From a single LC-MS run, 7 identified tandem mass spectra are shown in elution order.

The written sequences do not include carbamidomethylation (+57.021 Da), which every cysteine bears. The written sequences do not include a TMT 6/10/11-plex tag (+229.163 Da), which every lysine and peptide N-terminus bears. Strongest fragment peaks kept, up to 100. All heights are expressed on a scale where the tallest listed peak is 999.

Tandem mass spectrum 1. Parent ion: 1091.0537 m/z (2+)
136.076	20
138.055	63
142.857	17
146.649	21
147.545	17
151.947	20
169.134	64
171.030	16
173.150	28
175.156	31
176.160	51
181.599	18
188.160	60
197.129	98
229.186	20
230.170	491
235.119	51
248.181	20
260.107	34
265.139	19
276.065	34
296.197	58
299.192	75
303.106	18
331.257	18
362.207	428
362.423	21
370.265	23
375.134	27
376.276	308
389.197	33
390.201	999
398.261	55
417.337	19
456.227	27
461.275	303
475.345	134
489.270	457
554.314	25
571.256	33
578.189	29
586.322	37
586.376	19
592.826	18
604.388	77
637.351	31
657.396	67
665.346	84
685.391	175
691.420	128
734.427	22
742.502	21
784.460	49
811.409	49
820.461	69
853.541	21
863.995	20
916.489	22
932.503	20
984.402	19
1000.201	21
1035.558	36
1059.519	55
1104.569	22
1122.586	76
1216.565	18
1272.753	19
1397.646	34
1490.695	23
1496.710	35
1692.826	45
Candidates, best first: {"CVPVVCDSSQESEVK": "99%"}
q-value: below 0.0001; Organism: Mus musculus
Fragment ions: y1+ at 376.28 | y2+ at 475.35 | y3+ at 604.39 | y4+ at 691.42 | y5+ at 820.46 | y7+ at 1035.56 | y8+ at 1122.59 | y10+ at 1397.65 | y11+ at 1496.71 | y13+ at 1692.83 | b1+ at 390.20 | b2+ at 489.27 | b3+ at 586.32 | b4+ at 685.39 | b5+ at 784.46 | b7+ at 1059.52 | b11+ at 1490.70 | y3-H2O+ at 586.38 | y8-H2O+ at 1104.57 | a1+ at 362.21 | a2+ at 461.28 | a4+ at 657.40 | int(VP-CO) at 169.13 | int(VP) at 197.13 | int(VC) at 260.11 | int(CD) at 276.07 | int(VPV) at 296.20 | int(VCD) at 375.13 | int(PVVC) at 456.23 | int(PVVCD) at 571.26 | whole tag at 230.17

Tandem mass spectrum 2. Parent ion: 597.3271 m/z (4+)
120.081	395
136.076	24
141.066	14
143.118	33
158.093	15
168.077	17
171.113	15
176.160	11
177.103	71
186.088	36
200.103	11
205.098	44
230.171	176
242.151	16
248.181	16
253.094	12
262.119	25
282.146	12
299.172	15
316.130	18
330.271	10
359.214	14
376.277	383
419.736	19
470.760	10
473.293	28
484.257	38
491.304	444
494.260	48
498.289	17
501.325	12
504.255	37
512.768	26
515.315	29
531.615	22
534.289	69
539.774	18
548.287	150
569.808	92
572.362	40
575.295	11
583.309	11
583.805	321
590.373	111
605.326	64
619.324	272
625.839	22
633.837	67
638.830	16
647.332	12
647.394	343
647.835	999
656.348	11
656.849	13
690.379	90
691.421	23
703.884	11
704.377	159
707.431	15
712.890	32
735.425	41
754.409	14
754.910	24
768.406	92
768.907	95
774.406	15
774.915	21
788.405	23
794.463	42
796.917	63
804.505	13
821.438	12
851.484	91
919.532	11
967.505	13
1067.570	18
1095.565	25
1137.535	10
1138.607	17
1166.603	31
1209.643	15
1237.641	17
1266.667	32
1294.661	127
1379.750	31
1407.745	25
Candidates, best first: {"ERPPEEGAAAGLQGFGVDK": "99%"}
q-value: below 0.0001; Organism: Mus musculus
Fragment ions: y1+ at 376.28 | y2+ at 491.30 | y3+ at 590.37 | y4+ at 647.39 | y5+ at 794.46 | y6+ at 851.48 | y14++ at 774.92 | b1+ at 359.21 | b2+ at 515.32 | b5++ at 419.74 | b6+ at 967.51 | b6++ at 484.26 | b7++ at 512.77 | b8+ at 1095.57 | b8++ at 548.29 | b9+ at 1166.60 | b9++ at 583.81 | b10+ at 1237.64 | b10++ at 619.32 | b11+ at 1294.66 | b11++ at 647.84 | b12+ at 1407.75 | b12++ at 704.38 | b13++ at 768.41 | b14++ at 796.92 | y2-H2O+ at 473.29 | y3-H2O+ at 572.36 | b2-NH3+ at 498.29 | b5-NH3+ at 821.44 | b7-NH3++ at 504.26 | b8-NH3++ at 539.77 | b9-NH3++ at 575.30 | b11-H2O++ at 638.83 | b14-NH3++ at 788.41 | a8+ at 1067.57 | a9+ at 1138.61 | a10+ at 1209.64 | a11+ at 1266.67 | a12+ at 1379.75 | int(GL-CO) at 143.12 | int(QG-CO) at 158.09 | int(GL) at 171.11 | int(GF-CO) at 177.10 | int(QG) at 186.09 | int(GAA) at 200.10 | int(GF) at 205.10 | int(LQ) at 242.15 | int(GFG) at 262.12 | int(GLQ) at 299.17 | immonium F at 120.08 | whole tag at 230.17 | b13++ iso1 at 768.91
Probably mixed in: GLTAYHDISLDK/3 at m/z 597.68, with b3+ at 501.33 | y4+ at 691.42 | b5+ at 735.43 | y5+ at 804.51 | y6+ at 919.53

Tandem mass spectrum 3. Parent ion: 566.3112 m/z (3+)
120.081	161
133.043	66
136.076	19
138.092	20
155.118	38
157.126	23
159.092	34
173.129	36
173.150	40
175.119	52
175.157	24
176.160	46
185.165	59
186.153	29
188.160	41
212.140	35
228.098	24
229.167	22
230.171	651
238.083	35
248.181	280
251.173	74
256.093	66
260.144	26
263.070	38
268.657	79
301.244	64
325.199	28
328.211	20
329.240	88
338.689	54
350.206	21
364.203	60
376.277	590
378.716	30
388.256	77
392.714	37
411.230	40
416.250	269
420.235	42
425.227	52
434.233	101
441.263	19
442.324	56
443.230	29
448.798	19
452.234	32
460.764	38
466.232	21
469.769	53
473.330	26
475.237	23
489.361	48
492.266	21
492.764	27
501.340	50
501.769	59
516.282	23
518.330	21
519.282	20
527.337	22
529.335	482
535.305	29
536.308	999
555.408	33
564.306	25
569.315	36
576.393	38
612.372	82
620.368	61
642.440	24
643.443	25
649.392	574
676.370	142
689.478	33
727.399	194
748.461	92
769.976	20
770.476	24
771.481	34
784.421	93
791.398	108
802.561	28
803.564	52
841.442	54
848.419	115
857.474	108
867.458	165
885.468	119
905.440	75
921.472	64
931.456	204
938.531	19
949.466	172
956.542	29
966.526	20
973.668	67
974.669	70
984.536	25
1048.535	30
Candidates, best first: {"WLM[Oxidation]DGTVLCK": "99%"}
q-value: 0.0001
Fragment ions: y1+ at 376.28 | y2+ at 536.31 | y2++ at 268.66 | y3+ at 649.39 | y3++ at 325.20 | y4+ at 748.46 | b1+ at 416.25 | b2+ at 529.34 | b3+ at 676.37 | b4+ at 791.40 | b5+ at 848.42 | b6+ at 949.47 | b7+ at 1048.54 | y2-NH3+ at 519.28 | y2-NH3++ at 260.14 | b3-CH4SO+ at 612.37 | b4-CH4SO+ at 727.40 | b5-CH4SO+ at 784.42 | b6-CH4SO+ at 885.47 | b6-H2O+ at 931.46 | b7-CH4SO+ at 984.54 | a1+ at 388.26 | a2+ at 501.34 | a6+ at 921.47 | int(M[Oxidation]D) at 263.07 | immonium C(cam) at 133.04 | immonium W at 159.09 | whole tag at 230.17

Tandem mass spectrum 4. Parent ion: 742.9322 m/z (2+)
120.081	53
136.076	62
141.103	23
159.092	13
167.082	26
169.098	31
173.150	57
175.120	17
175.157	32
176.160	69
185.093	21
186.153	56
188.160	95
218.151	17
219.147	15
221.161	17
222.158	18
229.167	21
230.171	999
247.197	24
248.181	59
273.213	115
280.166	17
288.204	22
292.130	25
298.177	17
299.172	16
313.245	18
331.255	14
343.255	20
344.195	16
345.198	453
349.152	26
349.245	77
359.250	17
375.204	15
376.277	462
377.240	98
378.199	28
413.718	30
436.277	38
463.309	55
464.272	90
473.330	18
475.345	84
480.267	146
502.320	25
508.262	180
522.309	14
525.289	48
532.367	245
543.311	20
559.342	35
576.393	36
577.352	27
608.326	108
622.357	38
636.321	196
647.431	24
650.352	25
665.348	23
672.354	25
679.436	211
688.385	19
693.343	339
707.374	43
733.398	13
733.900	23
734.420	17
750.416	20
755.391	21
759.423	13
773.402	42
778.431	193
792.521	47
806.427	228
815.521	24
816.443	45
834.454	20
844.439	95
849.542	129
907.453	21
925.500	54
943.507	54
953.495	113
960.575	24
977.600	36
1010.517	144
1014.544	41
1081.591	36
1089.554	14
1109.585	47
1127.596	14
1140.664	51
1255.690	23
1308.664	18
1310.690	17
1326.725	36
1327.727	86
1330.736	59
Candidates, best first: {"DYQGLFGVK": "99%"}
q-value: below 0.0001
Fragment ions: y1+ at 376.28 | y2+ at 475.35 | y3+ at 532.37 | y4+ at 679.44 | y5+ at 792.52 | y6+ at 849.54 | y7+ at 977.60 | y8+ at 1140.66 | b1+ at 345.20 | b2+ at 508.26 | b3+ at 636.32 | b4+ at 693.34 | b5+ at 806.43 | b6+ at 953.50 | b7+ at 1010.52 | b8+ at 1109.59 | y1-NH3+ at 359.25 | y7-NH3+ at 960.58 | a2+ at 480.27 | a3+ at 608.33 | a4+ at 665.35 | a5+ at 778.43 | a6+ at 925.50 | a8+ at 1081.59 | parent-NH3++ at 734.42 | int(YQ) at 292.13 | int(QGL) at 299.17 | int(YQG) at 349.15 | int(GLFG) at 375.20 | immonium F at 120.08 | immonium Y at 136.08 | whole tag at 230.17

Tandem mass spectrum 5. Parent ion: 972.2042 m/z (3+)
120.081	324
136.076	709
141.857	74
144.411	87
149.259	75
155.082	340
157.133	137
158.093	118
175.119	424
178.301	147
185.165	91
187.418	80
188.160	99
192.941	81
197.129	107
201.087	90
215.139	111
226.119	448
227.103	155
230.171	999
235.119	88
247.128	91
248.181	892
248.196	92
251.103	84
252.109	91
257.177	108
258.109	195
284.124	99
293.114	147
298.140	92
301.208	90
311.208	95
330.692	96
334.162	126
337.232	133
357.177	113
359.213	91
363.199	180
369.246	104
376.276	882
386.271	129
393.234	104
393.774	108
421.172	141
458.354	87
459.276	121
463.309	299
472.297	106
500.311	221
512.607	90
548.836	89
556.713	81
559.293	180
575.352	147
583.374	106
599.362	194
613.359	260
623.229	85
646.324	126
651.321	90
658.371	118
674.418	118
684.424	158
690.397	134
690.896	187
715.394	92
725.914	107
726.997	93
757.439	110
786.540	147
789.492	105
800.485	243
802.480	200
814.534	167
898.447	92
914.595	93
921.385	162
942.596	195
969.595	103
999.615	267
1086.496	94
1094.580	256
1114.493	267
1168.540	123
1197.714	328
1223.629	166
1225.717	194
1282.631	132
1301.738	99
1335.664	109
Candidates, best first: {"RITTIQGPEPGALQEYEQVLVSTR": "99%"}
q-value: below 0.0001; Organism: Mus musculus
Fragment ions: y1+ at 175.12 | y3+ at 363.20 | y5+ at 575.35 | y6+ at 674.42 | y7+ at 802.48 | y9+ at 1094.58 | y10+ at 1223.63 | b1+ at 386.27 | b5+ at 814.53 | b6+ at 942.60 | b7+ at 999.62 | b7++ at 500.31 | b8++ at 548.84 | b9+ at 1225.72 | b9++ at 613.36 | b11++ at 690.40 | b12++ at 725.91 | y1-NH3+ at 158.09 | y7-NH3++ at 393.23 | b3-NH3+ at 583.37 | b4-NH3+ at 684.42 | a5+ at 786.54 | a6+ at 914.60 | a9+ at 1197.71 | int(PGA) at 226.12 | int(GPE) at 284.12 | int(EQV) at 357.18 | int(QEY) at 421.17 | immonium Y at 136.08 | whole tag at 230.17 | b11++ iso1 at 690.90

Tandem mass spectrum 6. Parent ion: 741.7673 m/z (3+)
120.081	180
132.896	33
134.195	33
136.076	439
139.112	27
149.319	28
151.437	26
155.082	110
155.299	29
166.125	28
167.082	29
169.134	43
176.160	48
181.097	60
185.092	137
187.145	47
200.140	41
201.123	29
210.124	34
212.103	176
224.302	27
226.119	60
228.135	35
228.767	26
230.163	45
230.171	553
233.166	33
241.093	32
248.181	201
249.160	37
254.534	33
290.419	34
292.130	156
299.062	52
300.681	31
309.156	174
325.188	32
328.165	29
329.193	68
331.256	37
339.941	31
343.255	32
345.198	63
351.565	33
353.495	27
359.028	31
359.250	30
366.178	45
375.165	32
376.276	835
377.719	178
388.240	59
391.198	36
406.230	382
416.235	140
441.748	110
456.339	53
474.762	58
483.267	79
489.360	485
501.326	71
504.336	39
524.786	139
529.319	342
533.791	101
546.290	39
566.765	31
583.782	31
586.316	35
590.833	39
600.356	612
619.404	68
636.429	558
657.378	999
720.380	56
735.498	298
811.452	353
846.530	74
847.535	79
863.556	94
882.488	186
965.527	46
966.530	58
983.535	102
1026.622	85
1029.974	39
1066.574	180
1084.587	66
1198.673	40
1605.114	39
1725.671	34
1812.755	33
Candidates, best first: {"DALAGPGATTLYQVFIK": "99%"}
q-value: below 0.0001; Organism: Mus musculus
Fragment ions: y1+ at 376.28 | y2+ at 489.36 | y3+ at 636.43 | y4+ at 735.50 | y5+ at 863.56 | y6+ at 1026.62 | b1+ at 345.20 | b2+ at 416.24 | b3+ at 529.32 | b4+ at 600.36 | b5+ at 657.38 | b7+ at 811.45 | b8+ at 882.49 | b9+ at 983.54 | b10+ at 1084.59 | y1-NH3+ at 359.25 | y3-NH3+ at 619.40 | y5-NH3+ at 846.53 | b9-H2O+ at 965.53 | b10-H2O+ at 1066.57 | a2+ at 388.24 | a3+ at 501.33 | int(GP) at 155.08 | int(QV-CO) at 200.14 | int(GPG) at 212.10 | int(AGP) at 226.12 | int(QV) at 228.14 | int(YQ) at 292.13 | int(YQV) at 391.20 | immonium F at 120.08 | immonium Y at 136.08 | whole tag at 230.17 | y5-NH3+ iso1 at 847.54

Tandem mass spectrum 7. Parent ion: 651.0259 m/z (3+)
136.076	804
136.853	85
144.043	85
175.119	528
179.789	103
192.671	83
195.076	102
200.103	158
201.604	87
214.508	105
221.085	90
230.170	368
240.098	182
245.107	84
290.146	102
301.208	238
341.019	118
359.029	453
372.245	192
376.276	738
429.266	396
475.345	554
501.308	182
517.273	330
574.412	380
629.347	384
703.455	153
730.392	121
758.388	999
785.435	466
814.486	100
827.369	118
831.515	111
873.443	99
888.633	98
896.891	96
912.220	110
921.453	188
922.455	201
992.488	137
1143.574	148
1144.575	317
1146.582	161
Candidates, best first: {"AAGAEEYAQQEVVK": "99%"}
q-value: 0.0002; Organism: Mus musculus
Fragment ions: y1+ at 376.28 | y2+ at 475.35 | y3+ at 574.41 | y4+ at 703.46 | y5+ at 831.52 | b1+ at 301.21 | b2+ at 372.25 | b3+ at 429.27 | b5+ at 629.35 | b6+ at 758.39 | b7+ at 921.45 | b8+ at 992.49 | y5-NH3+ at 814.49 | a6+ at 730.39 | int(AQ) at 200.10 | immonium Y at 136.08 | whole tag at 230.17 | b7+ iso1 at 922.46

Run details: The sample material stems from Mus musculus. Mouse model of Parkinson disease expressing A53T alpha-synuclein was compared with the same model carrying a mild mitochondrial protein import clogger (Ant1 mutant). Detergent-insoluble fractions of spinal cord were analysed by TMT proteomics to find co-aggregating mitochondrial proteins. Conditions of this sample: material: spinal cord, Triton X-100 insoluble fraction; extract: 0.5% Triton X-100 insoluble fraction. Digestion was done with trypsin. Recorded on Orbitrap Fusion Lumos.